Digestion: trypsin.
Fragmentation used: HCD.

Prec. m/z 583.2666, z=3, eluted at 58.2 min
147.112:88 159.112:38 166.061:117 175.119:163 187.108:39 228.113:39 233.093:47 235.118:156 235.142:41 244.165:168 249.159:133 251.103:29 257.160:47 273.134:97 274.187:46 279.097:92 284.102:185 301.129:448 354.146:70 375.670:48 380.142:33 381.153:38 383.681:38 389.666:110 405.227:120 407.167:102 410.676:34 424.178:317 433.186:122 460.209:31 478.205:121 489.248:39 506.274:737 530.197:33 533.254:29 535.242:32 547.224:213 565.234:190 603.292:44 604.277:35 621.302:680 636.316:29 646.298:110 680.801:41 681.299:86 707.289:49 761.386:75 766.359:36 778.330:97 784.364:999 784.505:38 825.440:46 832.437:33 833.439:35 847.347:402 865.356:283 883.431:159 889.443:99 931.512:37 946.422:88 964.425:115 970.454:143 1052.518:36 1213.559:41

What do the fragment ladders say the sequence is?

Neutral mass 1746.778 Da (precursor m/z 583.2666, 3+).

y series | from C-terminus | start H2O + H+ (19.018):
y1 175.119: +156.101 = R
y2 274.187: +99.068 = V
y3 405.227: +131.040 = M
y4 506.274: +101.047 = T
y5 621.302: +115.028 = D
y6 784.364: +163.062 = Y
y7 883.431: +99.067 = V
y 1213.559: +330.128 = an unresolved gap
MH+ - last y ion: 534.23 = an unresolved gap

Starting from a proton (1.007), the b series reads from the N-terminus:
b2 301.129: +300.122 = a gap that could be H + Y, or N + W
b4 535.242: +234.113 = a gap that could be A + Y, or F + S, or H + P
b6 707.289: +172.047 = a gap that could be D + G
b7 778.330: +71.041 = A
b8 865.356: +87.026 = S
b9 964.425: +99.069 = V

These steps get as far as (300.122 Da)(234.113 Da)(172.047 Da)ASVYDTMVR, leaving the gaps open.

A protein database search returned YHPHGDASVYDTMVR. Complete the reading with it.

Gap 300.122 -> YH (300.122)
Gap 234.113 -> PH (234.112)
Gap 172.047 -> GD (172.048)
Total: 1746.778 Da calculated, 1746.778 Da from the precursor.

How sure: almost certain
Peak annotations: 175.119 = y1; 274.187 = y2; 405.227 = y3; 506.274 = y4; 621.302 = y5; 784.364 = y6; 883.431 = y7; 1213.559 = y11; 301.129 = b2; 535.242 = b4; 707.289 = b6; 354.146 = b6^2; 778.330 = b7; 389.666 = b7^2; 865.356 = b8; 433.186 = b8^2; 964.425 = b9; 257.160 = y2-NH3; 489.248 = y4-NH3; 603.292 = y5-H2O; 604.277 = y5-NH3; 766.359 = y6-H2O; 383.681 = y6-H2O^2; 847.347 = b8-H2O; 424.178 = b8-H2O^2; 946.422 = b9-H2O; 273.134 = a2; 159.112 = internal SV-CO; 187.108 = internal SV; 233.093 = internal TM; 235.118 = internal HP; 251.103 = internal YD-CO; 279.097 = internal YD; 380.142 = internal YDT; 381.153 = internal HGDA; 407.167 = internal PHGD; 478.205 = internal PHGDA; 565.234 = internal PHGDAS